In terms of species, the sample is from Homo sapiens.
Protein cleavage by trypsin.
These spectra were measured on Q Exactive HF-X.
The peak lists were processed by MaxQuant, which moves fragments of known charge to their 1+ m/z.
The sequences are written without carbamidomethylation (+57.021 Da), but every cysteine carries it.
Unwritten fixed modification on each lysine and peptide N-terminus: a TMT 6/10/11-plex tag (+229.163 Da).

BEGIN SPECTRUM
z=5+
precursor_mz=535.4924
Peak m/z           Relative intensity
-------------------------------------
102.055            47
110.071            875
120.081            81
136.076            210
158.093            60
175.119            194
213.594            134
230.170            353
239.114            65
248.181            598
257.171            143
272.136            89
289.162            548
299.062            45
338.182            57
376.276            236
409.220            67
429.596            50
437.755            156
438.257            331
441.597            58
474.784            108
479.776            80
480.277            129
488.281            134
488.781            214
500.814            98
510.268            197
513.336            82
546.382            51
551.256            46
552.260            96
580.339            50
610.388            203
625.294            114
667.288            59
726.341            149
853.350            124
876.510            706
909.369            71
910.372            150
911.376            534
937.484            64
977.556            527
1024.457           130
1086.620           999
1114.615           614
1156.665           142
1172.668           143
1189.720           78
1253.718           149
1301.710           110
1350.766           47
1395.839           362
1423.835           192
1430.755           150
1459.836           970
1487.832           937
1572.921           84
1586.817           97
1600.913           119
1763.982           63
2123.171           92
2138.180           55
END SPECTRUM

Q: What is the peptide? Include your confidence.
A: KRHEM(+15.99)PPHIYAITDTAYR 98%

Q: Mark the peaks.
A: 102.055 -> imm(E), 110.071 -> imm(H), 136.076 -> imm(Y), 158.093 -> y1-NH3+, 175.119 -> y1+, 230.170 -> tag ion, 338.182 -> y2+, 409.220 -> y3+, 510.268 -> y4+, 625.294 -> y5+, 726.341 -> y6+, 1156.665 -> b5+, 1189.720 -> b6-CH4SO+, 1253.718 -> b6+, 1350.766 -> b7+, 1423.835 -> b8-CH4SO+, 1459.836 -> a8+, 1487.832 -> b8+, 1572.921 -> a9+, 1600.913 -> b9+, 1763.982 -> b10+

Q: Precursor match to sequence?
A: The calculated m/z comes out at 535.4925, for an error of -0.2 ppm.